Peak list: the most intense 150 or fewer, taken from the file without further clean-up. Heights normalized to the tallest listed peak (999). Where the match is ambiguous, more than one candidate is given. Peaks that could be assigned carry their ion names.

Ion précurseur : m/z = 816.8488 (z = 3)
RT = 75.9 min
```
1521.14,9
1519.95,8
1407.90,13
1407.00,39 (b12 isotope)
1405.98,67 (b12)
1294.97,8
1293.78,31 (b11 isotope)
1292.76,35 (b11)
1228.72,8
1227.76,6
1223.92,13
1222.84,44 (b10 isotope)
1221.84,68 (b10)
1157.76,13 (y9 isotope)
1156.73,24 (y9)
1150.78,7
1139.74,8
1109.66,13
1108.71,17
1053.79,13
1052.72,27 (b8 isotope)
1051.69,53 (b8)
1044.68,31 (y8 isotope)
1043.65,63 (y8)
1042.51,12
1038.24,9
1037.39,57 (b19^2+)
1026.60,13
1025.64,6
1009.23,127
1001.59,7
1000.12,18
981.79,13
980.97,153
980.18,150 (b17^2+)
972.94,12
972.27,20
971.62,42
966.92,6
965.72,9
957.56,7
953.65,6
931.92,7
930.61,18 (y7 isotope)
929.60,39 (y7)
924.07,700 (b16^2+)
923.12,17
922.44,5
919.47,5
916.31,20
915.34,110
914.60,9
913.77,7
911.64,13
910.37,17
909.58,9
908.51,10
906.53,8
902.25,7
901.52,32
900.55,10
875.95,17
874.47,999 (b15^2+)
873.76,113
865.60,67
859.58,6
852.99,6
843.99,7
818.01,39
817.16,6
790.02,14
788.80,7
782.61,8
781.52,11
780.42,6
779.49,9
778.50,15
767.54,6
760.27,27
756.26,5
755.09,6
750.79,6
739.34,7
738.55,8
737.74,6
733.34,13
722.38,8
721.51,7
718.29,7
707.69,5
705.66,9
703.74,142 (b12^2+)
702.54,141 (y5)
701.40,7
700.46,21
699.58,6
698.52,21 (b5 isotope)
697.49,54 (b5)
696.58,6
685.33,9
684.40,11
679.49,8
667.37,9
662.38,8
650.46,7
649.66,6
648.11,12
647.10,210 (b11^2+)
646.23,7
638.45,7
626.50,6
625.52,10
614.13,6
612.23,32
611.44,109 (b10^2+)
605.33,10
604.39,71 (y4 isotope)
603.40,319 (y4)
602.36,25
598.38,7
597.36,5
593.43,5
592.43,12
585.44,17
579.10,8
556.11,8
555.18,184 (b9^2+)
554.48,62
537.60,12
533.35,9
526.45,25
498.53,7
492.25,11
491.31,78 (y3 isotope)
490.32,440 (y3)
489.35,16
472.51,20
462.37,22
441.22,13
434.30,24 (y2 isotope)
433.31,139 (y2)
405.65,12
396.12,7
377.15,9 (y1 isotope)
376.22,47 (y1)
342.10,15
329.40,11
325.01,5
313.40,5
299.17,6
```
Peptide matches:
1. (tmt)-VGPTILLQGLAINNLVLGGK(tmt)	very high
Mods: a TMT 6/10/11-plex tag on the N-terminus and a TMT 6/10/11-plex tag on K20 | Elemental formula: C107[13C]8H200N26[15N]2O29 | Precursor error: +0.0 ppm | Bond coverage: 12 of 19 | From protein: Uncharacterized protein (PECAL_1P12070, A0A8J2S487) | Taxon: Pelagomonas calceolata | Order not shown by the fragments: V1-I5, L6-Q8, N14-L15

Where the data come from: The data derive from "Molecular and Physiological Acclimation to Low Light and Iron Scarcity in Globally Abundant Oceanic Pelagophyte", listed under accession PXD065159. The sample is from Pelagomonas calceolata. Conditions of this sample: strain: CCMP1756; material: cells; medium: Aquil synthetic seawater; mixed conditions: iron replete, deplete and resupply at high and low light, day and night, plus pooled reference; fraction: 9. Proteolysis: trypsin. Spectra were acquired by CID fragmentation; the instrument was LTQ Orbitrap Velos. Fragments were measured at unit resolution, so match them within 0.5 m/z.